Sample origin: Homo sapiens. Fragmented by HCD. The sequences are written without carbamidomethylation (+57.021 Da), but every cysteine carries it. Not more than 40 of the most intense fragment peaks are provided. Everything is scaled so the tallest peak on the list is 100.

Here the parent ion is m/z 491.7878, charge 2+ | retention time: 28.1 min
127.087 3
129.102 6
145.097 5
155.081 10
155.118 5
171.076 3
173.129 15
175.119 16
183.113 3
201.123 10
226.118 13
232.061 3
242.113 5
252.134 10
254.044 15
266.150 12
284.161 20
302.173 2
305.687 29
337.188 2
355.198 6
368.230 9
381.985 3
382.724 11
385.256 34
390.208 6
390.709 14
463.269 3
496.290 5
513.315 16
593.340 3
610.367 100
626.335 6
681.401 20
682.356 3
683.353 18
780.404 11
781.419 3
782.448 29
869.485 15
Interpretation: LSTAPQPIR
Conf.: almost certain, 99%
Elemental formula: C43H75N13O13; Theoretical neutral mass: 981.5607 Da; Protein match: ADP-ribosylation factor-binding protein GGA1 (GGA1, Q9UJY5); Position in protein: 548-556; Taxon: Homo sapiens; Precursor neutral mass: 981.561 Da; Residues the ladder does not order: P7-I8
Assigned peaks:
127.087 3 none
129.102 6 none
145.097 5 none
155.081 10 none
155.118 5 none
171.076 3 none
173.129 15 a2
175.119 16 y1
183.113 3 b2-H2O
201.123 10 b2
226.118 13 internal PQ
232.061 3 none
242.113 5 none
252.134 10 none
254.044 15 none
266.150 12 none
284.161 20 b3-H2O
302.173 2 b3
305.687 29 y5^2+
337.188 2 none
355.198 6 b4-H2O
368.230 9 y3-NH3
381.985 3 none
382.724 11 y7-H2O^2+
385.256 34 y3
390.208 6 none
390.709 14 none
463.269 3 none
496.290 5 y4-NH3
513.315 16 y4
593.340 3 y5-NH3
610.367 100 y5
626.335 6 none
681.401 20 y6
682.356 3 none
683.353 18 none
780.404 11 none
781.419 3 none
782.448 29 y7
869.485 15 y8